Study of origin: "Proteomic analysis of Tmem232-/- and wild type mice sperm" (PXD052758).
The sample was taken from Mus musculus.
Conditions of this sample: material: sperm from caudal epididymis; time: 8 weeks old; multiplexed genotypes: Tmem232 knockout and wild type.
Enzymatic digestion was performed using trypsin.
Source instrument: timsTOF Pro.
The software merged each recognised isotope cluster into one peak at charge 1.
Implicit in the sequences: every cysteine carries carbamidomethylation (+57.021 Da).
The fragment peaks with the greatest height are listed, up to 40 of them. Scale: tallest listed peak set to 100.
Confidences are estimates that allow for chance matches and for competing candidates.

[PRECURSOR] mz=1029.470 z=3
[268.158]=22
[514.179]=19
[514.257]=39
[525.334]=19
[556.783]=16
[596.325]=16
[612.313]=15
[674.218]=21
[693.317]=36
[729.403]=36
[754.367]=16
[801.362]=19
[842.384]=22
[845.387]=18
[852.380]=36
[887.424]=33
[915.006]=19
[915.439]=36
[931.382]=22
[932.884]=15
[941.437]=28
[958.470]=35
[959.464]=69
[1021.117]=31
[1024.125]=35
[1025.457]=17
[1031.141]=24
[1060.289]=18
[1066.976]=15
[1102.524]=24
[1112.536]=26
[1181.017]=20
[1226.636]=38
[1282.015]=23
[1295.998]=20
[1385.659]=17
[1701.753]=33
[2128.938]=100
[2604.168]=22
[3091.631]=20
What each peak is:
514.257,y5
525.334,b6
729.403,y7
842.384,y15-18^2
887.424,b9
915.439,y9
931.382,y16^2
958.470,b10
1112.536,b12
1385.659,b14
1701.753,y15
2128.938,y19
Ranked matches:
- ALGALVDSCAPGLCPDWDSWDASKPVNNA - probable
Mods: only the fixed ones; Elemental formula: C133H200N36O45S2; Cleavages seen: 9 of 28; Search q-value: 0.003; Protein match: Filamin-A (Flna, Q8BTM8); Species: Mus musculus; Residues whose order the peaks leave open: A1-V6, D7-C9, P11-G12, P15-W20, D21-A22, S23-K24, P25-A29